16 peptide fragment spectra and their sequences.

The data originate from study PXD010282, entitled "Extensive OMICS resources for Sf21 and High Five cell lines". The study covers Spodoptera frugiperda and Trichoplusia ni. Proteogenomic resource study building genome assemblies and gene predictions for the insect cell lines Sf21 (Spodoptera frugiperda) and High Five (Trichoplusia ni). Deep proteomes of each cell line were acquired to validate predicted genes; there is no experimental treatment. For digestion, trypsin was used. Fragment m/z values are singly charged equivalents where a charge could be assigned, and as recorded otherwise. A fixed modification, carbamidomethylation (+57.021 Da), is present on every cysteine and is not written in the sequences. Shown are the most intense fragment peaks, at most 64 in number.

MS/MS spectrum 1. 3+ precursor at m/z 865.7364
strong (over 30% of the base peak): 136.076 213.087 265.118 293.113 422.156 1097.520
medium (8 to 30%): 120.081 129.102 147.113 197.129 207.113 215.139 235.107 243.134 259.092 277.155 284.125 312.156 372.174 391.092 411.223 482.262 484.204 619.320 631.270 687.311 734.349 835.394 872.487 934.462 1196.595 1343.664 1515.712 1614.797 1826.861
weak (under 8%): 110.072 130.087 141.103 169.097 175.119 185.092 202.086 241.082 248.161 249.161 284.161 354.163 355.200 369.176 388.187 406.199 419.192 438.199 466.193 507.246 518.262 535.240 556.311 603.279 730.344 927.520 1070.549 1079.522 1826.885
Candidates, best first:
1) YEEIYAPDVGDFVYVTDHAYTK 99%
Fragment annotation: y1 at 147.113; y2 at 248.161; y3 at 411.223; y4 at 482.262; y5 at 619.320; y6 at 734.349; y7 at 835.394; y8 at 934.462; y9 at 1097.520; y10 at 1196.595; y11 at 1343.664; y13 at 1515.712; y16 at 1826.861; b2 at 293.113; b3 at 422.156; b4 at 535.240; y1-H2O at 129.102; y1-NH3 at 130.087; y9-H2O at 1079.522; a2 at 265.118; a4 at 507.246; AP-CO internal at 141.103; AP internal at 169.097; PD-CO internal at 185.092; YA-CO internal at 207.113; PD internal at 213.087; EI-CO internal at 215.139; YA internal at 235.107; EE-H2O internal at 241.082; EI internal at 243.134; IY-CO internal at 249.161; EE internal at 259.092; IY internal at 277.155; APD internal at 284.125; PDV internal at 312.156; EEI-H2O internal at 354.163; PDVG internal at 369.176; EEI internal at 372.174; EIY-H2O internal at 388.187; EIY internal at 406.199; VGDF internal at 419.192; PDVGD internal at 484.204; PDVGDF internal at 631.270; imm H at 110.072; imm F at 120.081; imm Y at 136.076

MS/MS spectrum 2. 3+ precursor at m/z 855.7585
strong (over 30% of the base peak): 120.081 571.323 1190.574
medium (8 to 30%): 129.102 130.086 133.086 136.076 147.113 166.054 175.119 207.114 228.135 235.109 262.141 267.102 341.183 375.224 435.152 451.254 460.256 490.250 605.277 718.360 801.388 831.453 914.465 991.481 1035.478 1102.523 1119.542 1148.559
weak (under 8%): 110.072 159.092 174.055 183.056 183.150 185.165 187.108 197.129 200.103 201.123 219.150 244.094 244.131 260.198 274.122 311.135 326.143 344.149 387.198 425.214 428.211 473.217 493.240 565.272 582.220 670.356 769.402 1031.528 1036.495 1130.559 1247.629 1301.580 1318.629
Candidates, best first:
1) FSPDKIDTMIVQAQCLLDDLDK 99%
Fragment annotation: y1 at 147.113; y2 at 262.141; y3 at 375.224; y4 at 490.250; y5 at 605.277; y6 at 718.360; y7 at 831.453; y8 at 991.481; y9 at 1119.542; y10 at 1190.574; y11 at 1318.629; b2 at 235.109; b9 at 1035.478; b10 at 1148.559; b11 at 1247.629; y1-H2O at 129.102; y1-NH3 at 130.086; y2-H2O at 244.131; y4-NH3 at 473.217; y9-NH3 at 1102.523; y11-NH3 at 1301.580; b6-H2O at 670.356; b10-H2O at 1130.559; a2 at 207.114; QA internal at 200.103; VQ internal at 228.135; CL internal at 274.122; PDK internal at 341.183; SPDK internal at 428.211; imm F at 120.081

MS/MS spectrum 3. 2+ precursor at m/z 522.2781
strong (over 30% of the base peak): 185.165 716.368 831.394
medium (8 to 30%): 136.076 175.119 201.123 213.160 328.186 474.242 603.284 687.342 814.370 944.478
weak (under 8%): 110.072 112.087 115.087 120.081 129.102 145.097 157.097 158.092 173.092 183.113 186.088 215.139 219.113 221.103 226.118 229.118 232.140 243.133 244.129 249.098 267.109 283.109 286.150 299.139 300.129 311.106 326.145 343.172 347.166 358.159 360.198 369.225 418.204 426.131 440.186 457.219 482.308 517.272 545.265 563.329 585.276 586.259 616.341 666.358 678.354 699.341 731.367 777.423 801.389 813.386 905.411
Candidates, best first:
1) VIDIENGQR 99%
Fragment annotation: y1 at 175.119; y3 at 360.198; y4 at 474.242; y5 at 603.284; y6 at 716.368; y7 at 831.394; y8 at 944.478; b2 at 213.160; b3 at 328.186; y1-NH3 at 158.092; y2-NH3 at 286.150; y3-NH3 at 343.172; y4-NH3 at 457.219; y5-H2O at 585.276; y5-NH3 at 586.259; y6-NH3 at 699.341; y7-H2O at 813.386; y7-NH3 at 814.370; a2 at 185.165; GQ internal at 186.088; ID-CO internal at 201.123; IE-CO internal at 215.139; ID internal at 229.118; IE internal at 243.133; NGQ internal at 300.129; DIE internal at 358.159; imm R-NH3 at 112.087

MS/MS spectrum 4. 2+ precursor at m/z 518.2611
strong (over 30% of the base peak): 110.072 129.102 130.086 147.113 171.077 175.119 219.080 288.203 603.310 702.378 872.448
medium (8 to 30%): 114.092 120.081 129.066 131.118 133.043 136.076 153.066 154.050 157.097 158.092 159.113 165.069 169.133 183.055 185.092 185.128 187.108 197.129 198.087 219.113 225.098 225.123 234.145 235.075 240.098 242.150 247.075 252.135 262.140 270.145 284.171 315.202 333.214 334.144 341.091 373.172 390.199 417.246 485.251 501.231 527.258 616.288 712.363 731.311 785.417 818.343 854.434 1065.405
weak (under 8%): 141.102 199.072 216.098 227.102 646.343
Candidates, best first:
1) VSM[Oxidation]VGEEIR 99%
Fragment annotation: y1 at 175.119; y2 at 288.203; y3 at 417.246; y5 at 603.310; y6 at 702.378; b2 at 187.108; b3 at 334.144; y1-NH3 at 158.092; y7-CH4SO at 785.417; y8-CH4SO at 872.448; b3-CH4SO at 270.145; a2 at 159.113

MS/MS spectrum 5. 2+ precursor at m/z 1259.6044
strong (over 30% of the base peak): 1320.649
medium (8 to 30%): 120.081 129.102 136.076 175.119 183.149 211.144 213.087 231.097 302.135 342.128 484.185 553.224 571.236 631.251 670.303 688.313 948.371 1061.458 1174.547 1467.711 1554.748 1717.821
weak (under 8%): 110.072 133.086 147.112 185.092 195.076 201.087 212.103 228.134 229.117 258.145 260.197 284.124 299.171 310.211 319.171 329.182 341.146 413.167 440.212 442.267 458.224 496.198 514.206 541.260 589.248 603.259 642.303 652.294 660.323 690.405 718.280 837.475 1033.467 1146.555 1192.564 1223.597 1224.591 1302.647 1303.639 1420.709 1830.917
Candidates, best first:
1) ETEATGVLYSFPPCEFSTELLK 99%
Fragment annotation: y1 at 147.112; y2 at 260.197; y6 at 690.405; y7 at 837.475; y10 at 1223.597; y11 at 1320.649; y12 at 1467.711; y13 at 1554.748; y14 at 1717.821; y15 at 1830.917; b2 at 231.097; b6 at 589.248; b7 at 688.313; y1-H2O at 129.102; y11-H2O at 1302.647; y11-NH3 at 1303.639; b2-H2O at 213.087; b3-H2O at 342.128; b4-H2O at 413.167; b5-H2O at 514.206; b6-H2O at 571.236; b7-H2O at 670.303; b10-H2O at 1033.467; a7 at 660.323; EA internal at 201.087; TGV internal at 258.145; TEA-H2O internal at 284.124; TEA internal at 302.135; ATGV internal at 329.182; PPCE internal at 484.185; PPCEF internal at 631.251; imm F at 120.081; imm Y at 136.076; y10 isotope at 1224.591

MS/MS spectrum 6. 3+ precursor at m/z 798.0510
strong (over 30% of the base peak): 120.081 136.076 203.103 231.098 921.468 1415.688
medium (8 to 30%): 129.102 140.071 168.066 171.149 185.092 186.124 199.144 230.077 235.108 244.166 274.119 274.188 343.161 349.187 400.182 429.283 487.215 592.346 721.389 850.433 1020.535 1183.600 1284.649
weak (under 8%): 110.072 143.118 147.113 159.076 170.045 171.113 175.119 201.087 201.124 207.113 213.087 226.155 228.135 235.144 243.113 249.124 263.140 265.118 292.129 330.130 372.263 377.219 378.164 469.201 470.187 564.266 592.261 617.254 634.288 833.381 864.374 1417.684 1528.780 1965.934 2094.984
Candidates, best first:
1) TEFSGLNDIMTYVAEEYGKPK 99%
Fragment annotation: y1 at 147.113; y2 at 244.166; y3 at 372.263; y4 at 429.283; y5 at 592.346; y6 at 721.389; y7 at 850.433; y8 at 921.468; y9 at 1020.535; y10 at 1183.600; y11 at 1284.649; y12 at 1415.688; y13 at 1528.780; b2 at 231.098; b3 at 378.164; b8 at 864.374; y1-H2O at 129.102; y2-H2O at 226.155; b2-H2O at 213.087; a2 at 203.103; GL-CO internal at 143.118; GL internal at 171.113; GK internal at 186.124; AE internal at 201.087; FS-CO internal at 207.113; LN internal at 228.135; ND internal at 230.077; FS internal at 235.108; YV-CO internal at 235.144; YV internal at 263.140; TY internal at 265.118; FSG-H2O internal at 274.119; FSG internal at 292.129; AEE internal at 330.130; LND internal at 343.161; YGK internal at 349.187; GLND internal at 400.182; imm F at 120.081; imm Y at 136.076

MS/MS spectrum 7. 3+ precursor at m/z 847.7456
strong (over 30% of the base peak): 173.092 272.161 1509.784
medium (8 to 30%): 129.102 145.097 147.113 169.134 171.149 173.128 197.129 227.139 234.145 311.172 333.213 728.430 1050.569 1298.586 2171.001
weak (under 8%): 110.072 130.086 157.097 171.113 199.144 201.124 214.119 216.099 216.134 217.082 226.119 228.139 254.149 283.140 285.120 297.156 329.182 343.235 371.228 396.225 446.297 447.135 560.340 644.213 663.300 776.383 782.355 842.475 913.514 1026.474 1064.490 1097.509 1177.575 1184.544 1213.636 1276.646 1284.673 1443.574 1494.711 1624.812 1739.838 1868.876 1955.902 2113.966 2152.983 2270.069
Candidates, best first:
1) TAVVGGTSEDDPQAYHANPANLVSK 99%
Fragment annotation: y1 at 147.113; y2 at 234.145; y3 at 333.213; y4 at 446.297; y5 at 560.340; y7 at 728.430; y8 at 842.475; y9 at 913.514; y10 at 1050.569; y11 at 1213.636; y12 at 1284.673; y14 at 1509.784; y15 at 1624.812; y16 at 1739.838; y17 at 1868.876; y18 at 1955.902; y20 at 2113.966; y21 at 2171.001; y22 at 2270.069; b2 at 173.092; b3 at 272.161; b4 at 371.228; y1-H2O at 129.102; y1-NH3 at 130.086; y2-H2O at 216.134; y21-H2O at 2152.983; b3-H2O at 254.149; a2 at 145.097; a4 at 343.235; VG internal at 157.097; AV internal at 171.113; VV-CO internal at 171.149; VV internal at 199.144; VGG internal at 214.119; GGT internal at 216.099; SE internal at 217.082; PQ internal at 226.119; ANP internal at 283.140; PQA internal at 297.156; PANL internal at 396.225; SEDD internal at 447.135; imm H at 110.072

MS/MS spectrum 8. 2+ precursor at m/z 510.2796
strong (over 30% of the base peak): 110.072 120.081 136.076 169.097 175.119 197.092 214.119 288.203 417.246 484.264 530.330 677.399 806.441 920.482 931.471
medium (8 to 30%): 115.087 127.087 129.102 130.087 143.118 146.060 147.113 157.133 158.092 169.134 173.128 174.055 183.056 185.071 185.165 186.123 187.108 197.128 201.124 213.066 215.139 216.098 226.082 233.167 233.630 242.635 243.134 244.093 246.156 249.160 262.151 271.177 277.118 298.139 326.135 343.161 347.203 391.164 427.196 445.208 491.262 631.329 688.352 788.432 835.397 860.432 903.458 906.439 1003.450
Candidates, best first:
1) VNEFIELR 99%
Fragment annotation: y1 at 175.119; y2 at 288.203; y3 at 417.246; y4 at 530.330; y5 at 677.399; y6 at 806.441; y7 at 920.482; b2 at 214.119; b3 at 343.161; y1-NH3 at 158.092; y2-NH3 at 271.177; y6-H2O at 788.432; y7-NH3 at 903.458; b2-NH3 at 197.092; b3-NH3 at 326.135; a2 at 186.123; IE-CO internal at 215.139; NE-CO internal at 216.098; NE-H2O internal at 226.082; IE internal at 243.134; NE internal at 244.093; EF internal at 277.118; NEF internal at 391.164; imm F at 120.081

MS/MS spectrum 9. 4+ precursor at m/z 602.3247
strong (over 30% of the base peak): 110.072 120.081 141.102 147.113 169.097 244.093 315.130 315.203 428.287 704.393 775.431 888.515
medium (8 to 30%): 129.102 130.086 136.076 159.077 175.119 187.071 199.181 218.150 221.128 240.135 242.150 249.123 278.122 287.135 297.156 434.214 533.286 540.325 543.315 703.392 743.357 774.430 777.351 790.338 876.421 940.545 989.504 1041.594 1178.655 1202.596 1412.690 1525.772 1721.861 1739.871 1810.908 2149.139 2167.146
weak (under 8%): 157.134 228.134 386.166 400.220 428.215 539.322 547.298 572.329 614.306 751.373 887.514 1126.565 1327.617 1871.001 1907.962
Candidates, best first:
1) APAPAQHIDDVIHTGQLVDLPAK 99%
Fragment annotation: y1 at 147.113; y2 at 218.150; y3 at 315.203; y4 at 428.287; y5 at 543.315; y9 at 940.545; y10 at 1041.594; y11 at 1178.655; y17 at 1871.001; y20 at 2167.146; b2 at 169.097; b3 at 240.135; y1-H2O at 129.102; y1-NH3 at 130.086; y20-H2O at 2149.139; a2 at 141.102; TGQ internal at 287.135; PAQ internal at 297.156; TGQL internal at 400.220; PAQH internal at 434.214; PAQHI internal at 547.298; imm H at 110.072

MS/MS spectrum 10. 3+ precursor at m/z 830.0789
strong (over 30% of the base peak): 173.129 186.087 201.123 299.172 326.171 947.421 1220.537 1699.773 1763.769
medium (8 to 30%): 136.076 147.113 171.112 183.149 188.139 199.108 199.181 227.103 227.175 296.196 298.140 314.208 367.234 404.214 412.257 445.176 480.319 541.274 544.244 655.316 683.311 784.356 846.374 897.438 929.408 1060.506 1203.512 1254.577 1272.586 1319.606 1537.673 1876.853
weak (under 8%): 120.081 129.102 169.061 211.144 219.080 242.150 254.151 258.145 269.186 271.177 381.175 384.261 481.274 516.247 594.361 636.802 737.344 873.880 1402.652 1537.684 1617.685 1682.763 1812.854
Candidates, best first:
1) SILGQLLPEAM[Oxidation]VCYLENHGAEK 99%
Fragment annotation: y1 at 147.113; y4 at 404.214; y5 at 541.274; y6 at 655.316; y7 at 784.356; y8 at 897.438; y9 at 1060.506; y10 at 1220.537; y11 at 1319.606; y13 at 1537.673; y15 at 1763.769; y16 at 1876.853; b2 at 201.123; b3 at 314.208; y1-H2O at 129.102; y2-H2O at 258.145; y10-NH3 at 1203.512; y15-CH4SO at 1699.773; y15-NH3^2 at 873.880; y16-CH4SO at 1812.854; b3-H2O at 296.196; b5-H2O at 481.274; b6-H2O at 594.361; a2 at 173.129; LG internal at 171.112; LP-CO internal at 183.149; GQ internal at 186.087; PE-CO internal at 199.108; IL-CO internal at 199.181; LP internal at 211.144; AM[Oxidation] internal at 219.080; PE internal at 227.103; IL internal at 227.175; QL internal at 242.150; PEA internal at 298.140; LGQ internal at 299.172; ILGQ internal at 412.257; PEAM[Oxidation] internal at 445.176; PEAM[Oxidation]V internal at 544.244; imm Y at 136.076

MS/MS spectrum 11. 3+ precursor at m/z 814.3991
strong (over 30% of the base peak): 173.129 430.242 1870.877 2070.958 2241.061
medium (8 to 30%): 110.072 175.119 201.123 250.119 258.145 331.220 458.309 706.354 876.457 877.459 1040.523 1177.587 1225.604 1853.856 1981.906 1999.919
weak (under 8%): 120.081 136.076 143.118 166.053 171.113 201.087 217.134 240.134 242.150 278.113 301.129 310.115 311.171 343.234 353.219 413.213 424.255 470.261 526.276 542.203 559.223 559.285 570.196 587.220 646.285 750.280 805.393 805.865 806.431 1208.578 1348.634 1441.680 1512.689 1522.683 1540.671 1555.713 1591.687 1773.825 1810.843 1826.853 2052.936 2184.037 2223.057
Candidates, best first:
1) SIGLAEPFANTDSTSQAHAPDRR 99%
Fragment annotation: y1 at 175.119; y2 at 331.220; y11 at 1225.604; y13 at 1441.680; y14 at 1555.713; y16 at 1773.825; y17 at 1870.877; y18 at 1999.919; y19 at 2070.958; y20 at 2184.037; y21 at 2241.061; y22^2 at 1177.587; b2 at 201.123; b3 at 258.145; y4-NH3 at 526.276; y11-NH3 at 1208.578; y17-NH3 at 1853.856; y18-H2O at 1981.906; y19-H2O at 2052.936; y21-H2O at 2223.057; b3-H2O at 240.134; b4-H2O at 353.219; b5-H2O at 424.255; a2 at 173.129; IG-CO internal at 143.118; IG internal at 171.113; AE internal at 201.087; GLA internal at 242.150; PFANTD internal at 646.285; imm H at 110.072; imm F at 120.081

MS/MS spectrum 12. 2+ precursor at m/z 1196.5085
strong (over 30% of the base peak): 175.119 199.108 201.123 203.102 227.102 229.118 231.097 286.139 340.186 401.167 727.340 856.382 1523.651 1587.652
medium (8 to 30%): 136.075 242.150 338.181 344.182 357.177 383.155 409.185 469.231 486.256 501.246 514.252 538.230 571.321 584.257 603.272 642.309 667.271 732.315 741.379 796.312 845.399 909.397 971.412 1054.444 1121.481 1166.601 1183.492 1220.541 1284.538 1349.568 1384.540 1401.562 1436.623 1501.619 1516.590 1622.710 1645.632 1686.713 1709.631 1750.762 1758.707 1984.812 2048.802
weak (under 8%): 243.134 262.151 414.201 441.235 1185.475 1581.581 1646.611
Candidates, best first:
1) DLGDIQVSSEYM[Oxidation]ELEEEM[Oxidation]SR 99%
Fragment annotation: y1 at 175.119; y2 at 262.151; y3 at 409.185; y4 at 538.230; y5 at 667.271; y6 at 796.312; y7 at 909.397; y9 at 1185.475; b2 at 229.118; b3 at 286.139; b4 at 401.167; b5 at 514.252; b6 at 642.309; b7 at 741.379; y5-CH4SO at 603.272; y6-CH4SO at 732.315; y7-CH4SO at 845.399; y9-CH4SO at 1121.481; y10-CH4SO at 1284.538; y13-CH4SO at 1587.652; y14-CH4SO at 1686.713; b4-H2O at 383.155; a2 at 201.123; a5 at 486.256; DIQ internal at 357.177; GDIQ internal at 414.201; imm Y at 136.075

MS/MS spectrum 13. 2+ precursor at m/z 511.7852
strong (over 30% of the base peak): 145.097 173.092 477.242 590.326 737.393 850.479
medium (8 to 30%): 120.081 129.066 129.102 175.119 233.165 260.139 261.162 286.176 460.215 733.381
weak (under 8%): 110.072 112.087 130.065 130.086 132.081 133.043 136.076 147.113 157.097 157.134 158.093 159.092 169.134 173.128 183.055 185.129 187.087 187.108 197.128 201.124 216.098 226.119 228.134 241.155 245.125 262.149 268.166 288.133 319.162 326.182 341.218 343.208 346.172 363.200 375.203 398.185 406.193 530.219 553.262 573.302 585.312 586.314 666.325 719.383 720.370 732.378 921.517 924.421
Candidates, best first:
1) TAIFINTSR 99%
Fragment annotation: y1 at 175.119; y2 at 262.149; y3 at 363.200; y4 at 477.242; y5 at 590.326; y6 at 737.393; y7 at 850.479; y8 at 921.517; b2 at 173.092; b3 at 286.176; y1-NH3 at 158.093; y2-NH3 at 245.125; y3-NH3 at 346.172; y4-NH3 at 460.215; y5-NH3 at 573.302; y6-H2O at 719.383; y6-NH3 at 720.370; b3-H2O at 268.166; a2 at 145.097; AI-CO internal at 157.134; AI internal at 185.129; NT internal at 216.098; IN internal at 228.134; IF-CO internal at 233.165; IF internal at 261.162; FIN internal at 375.203; imm R-NH3 at 112.087; imm F at 120.081

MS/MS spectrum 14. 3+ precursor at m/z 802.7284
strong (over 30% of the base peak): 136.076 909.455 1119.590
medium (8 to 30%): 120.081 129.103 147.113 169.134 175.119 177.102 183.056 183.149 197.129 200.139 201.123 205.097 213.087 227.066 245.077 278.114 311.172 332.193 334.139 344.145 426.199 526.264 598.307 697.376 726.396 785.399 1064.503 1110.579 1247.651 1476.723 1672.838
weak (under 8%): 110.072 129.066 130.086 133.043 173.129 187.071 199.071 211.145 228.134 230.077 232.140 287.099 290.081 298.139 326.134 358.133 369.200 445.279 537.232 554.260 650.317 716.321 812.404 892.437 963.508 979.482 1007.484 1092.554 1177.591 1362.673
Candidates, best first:
1) EDVYNLPVNDGAPLPDVTQHGR 99%
Fragment annotation: y1 at 175.119; y2 at 232.140; y3 at 369.200; y5 at 598.307; y6 at 697.376; y7 at 812.404; y8 at 909.455; y10 at 1119.590; y12 at 1247.651; y13 at 1362.673; y14 at 1476.723; y16 at 1672.838; b2 at 245.077; b3 at 344.145; b2-H2O at 227.066; b3-H2O at 326.134; b6-H2O at 716.321; GA internal at 129.066; PV-CO internal at 169.134; VT-CO internal at 173.129; LP-CO internal at 183.149; PV internal at 197.129; NL-CO internal at 200.139; VT internal at 201.123; LP internal at 211.145; PD internal at 213.087; NL internal at 228.134; ND internal at 230.077; YN internal at 278.114; NDG internal at 287.099; PVN internal at 311.172; PVND internal at 426.199; PVNDGA internal at 554.260; imm H at 110.072; imm Y at 136.076

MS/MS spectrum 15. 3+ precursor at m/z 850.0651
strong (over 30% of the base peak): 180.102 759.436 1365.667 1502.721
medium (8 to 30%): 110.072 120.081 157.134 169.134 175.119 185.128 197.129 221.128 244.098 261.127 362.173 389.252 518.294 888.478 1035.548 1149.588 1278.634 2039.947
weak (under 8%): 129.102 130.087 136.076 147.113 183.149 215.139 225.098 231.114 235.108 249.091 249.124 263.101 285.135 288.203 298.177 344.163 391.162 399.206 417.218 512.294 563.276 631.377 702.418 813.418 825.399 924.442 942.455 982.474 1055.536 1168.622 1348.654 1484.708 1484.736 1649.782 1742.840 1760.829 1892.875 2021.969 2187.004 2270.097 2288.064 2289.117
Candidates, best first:
1) LM[Oxidation]TFFDQFHSENFEGAIETLR 99%
Fragment annotation: y1 at 175.119; y2 at 288.203; y3 at 389.252; y4 at 518.294; y5 at 631.377; y6 at 702.418; y7 at 759.436; y8 at 888.478; y9 at 1035.548; y10 at 1149.588; y11 at 1278.634; y12 at 1365.667; y13 at 1502.721; y14 at 1649.782; y14^2 at 825.399; y16 at 1892.875; y17 at 2039.947; y18 at 2187.004; y19 at 2288.064; b2 at 261.127; b3 at 362.173; y13-H2O at 1484.708; y15-NH3 at 1760.829; b2-CH4SO at 197.129; b3-CH4SO at 298.177; b3-H2O at 344.163; b8-CH4SO at 982.474; AI-CO internal at 157.134; AI internal at 185.128; TL internal at 215.139; TF-CO internal at 221.128; HS internal at 225.098; TF-H2O internal at 231.114; FD-CO internal at 235.108; M[Oxidation]T internal at 249.091; TF internal at 249.124; FD internal at 263.101; FH internal at 285.135; FDQ internal at 391.162; imm H at 110.072; imm F at 120.081

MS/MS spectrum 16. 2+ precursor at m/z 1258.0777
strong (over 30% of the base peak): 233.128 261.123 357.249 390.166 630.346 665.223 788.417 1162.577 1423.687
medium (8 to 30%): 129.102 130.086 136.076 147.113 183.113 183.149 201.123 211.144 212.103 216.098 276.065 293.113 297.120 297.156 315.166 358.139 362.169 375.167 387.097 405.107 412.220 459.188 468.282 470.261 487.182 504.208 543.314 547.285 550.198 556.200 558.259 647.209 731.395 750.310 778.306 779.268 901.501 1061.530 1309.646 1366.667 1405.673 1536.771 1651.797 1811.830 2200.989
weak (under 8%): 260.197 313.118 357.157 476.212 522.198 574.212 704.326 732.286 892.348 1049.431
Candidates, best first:
1) VTNPYECDIGGFTCLGTSGEPIK 99%
Fragment annotation: y1 at 147.113; y2 at 260.197; y3 at 357.249; y5 at 543.314; y6 at 630.346; y7 at 731.395; y8 at 788.417; y9 at 901.501; y10 at 1061.530; y11 at 1162.577; y12 at 1309.646; y13 at 1366.667; y14 at 1423.687; y15 at 1536.771; y16 at 1651.797; y17 at 1811.830; y20 at 2200.989; b2 at 201.123; b3 at 315.166; b4 at 412.220; b6 at 704.326; y1-H2O at 129.102; y1-NH3 at 130.086; y4-H2O at 468.282; y14-H2O at 1405.673; b2-H2O at 183.113; b3-H2O at 297.156; b5-NH3 at 558.259; PI-CO internal at 183.149; PI internal at 211.144; NP internal at 212.103; TN internal at 216.098; PY-CO internal at 233.128; PY internal at 261.123; CD internal at 276.065; YE internal at 293.113; NPY internal at 375.167; ECD-H2O internal at 387.097; PYE internal at 390.166; ECD internal at 405.107; TNPY internal at 476.212; NPYE internal at 504.208; PYEC internal at 550.198; PYECD internal at 665.223; PYECDI internal at 778.306; imm Y at 136.076